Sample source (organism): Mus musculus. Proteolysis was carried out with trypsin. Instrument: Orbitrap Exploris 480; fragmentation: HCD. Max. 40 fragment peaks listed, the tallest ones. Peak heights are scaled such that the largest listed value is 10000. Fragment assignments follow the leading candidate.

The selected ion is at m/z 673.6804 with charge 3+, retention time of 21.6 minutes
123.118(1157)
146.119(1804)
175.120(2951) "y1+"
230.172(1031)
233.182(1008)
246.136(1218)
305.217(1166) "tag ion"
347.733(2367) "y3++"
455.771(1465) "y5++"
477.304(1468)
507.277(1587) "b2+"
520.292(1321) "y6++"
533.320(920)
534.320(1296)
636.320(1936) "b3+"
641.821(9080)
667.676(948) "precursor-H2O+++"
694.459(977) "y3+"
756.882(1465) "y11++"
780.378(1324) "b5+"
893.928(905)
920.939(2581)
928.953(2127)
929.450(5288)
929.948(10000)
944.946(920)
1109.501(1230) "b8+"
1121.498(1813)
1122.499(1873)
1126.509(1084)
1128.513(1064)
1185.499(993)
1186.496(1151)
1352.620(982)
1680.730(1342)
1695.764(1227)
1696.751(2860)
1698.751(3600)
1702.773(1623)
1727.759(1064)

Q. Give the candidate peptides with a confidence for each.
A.
* (tmtpro)-SDESGAEETDK(tmtpro)SR, confident, 99%

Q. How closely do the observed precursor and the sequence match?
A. Against the calculated m/z of 673.6756, the error is +7.1 ppm.